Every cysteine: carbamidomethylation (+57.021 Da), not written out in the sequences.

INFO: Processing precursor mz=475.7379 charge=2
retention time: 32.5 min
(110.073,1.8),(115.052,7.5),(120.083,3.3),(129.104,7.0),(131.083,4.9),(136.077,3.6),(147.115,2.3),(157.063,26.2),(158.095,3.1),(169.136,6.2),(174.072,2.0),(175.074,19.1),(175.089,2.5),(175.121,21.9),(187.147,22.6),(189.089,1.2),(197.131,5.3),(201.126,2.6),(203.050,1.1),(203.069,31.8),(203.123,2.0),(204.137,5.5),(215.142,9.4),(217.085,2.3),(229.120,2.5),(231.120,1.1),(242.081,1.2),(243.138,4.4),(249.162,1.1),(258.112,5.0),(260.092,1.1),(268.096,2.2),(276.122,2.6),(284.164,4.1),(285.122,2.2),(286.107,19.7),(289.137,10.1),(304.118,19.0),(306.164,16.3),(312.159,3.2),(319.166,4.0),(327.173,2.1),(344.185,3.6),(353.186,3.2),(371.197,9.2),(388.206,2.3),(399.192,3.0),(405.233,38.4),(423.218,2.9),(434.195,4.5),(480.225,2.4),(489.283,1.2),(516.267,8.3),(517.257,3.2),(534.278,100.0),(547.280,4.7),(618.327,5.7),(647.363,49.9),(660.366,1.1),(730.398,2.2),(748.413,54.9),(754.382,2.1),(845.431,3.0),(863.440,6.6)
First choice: SDTLEVMR (confidence 0.99)
Theoretical neutral mass: 949.4539 Da | Share of listed intensity explained: 77% | Cleavages seen: 7 of 7 | Species: Homo sapiens | Order not fixed by the main ion series: none
Marked peaks: y1+ at 175.121, y2+ at 306.164, y3+ at 405.233, y4+ at 534.278, y5+ at 647.363, y6+ at 748.413, y7+ at 863.440, b2+ at 203.069, b3+ at 304.118, y1-NH3+ at 158.095, y2-NH3+ at 289.137, y3-NH3+ at 388.206, y4-H2O+ at 516.267, y6-H2O+ at 730.398, y7-H2O+ at 845.431, y7-H2O++ at 423.218, b3-H2O+ at 286.107, b4-H2O+ at 399.192, a2+ at 175.074, a3+ at 276.122, internal TL-CO at 187.147, internal DT-CO at 189.089, internal TL-H2O at 197.131, internal EV-CO at 201.126, internal VM-CO at 203.123, internal TL at 215.142, internal DT at 217.085, internal EV at 229.120, internal VM at 231.120, internal LE at 243.138, internal TLE at 344.185

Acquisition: The sample was taken from Homo sapiens. Fragmentation was done with HCD.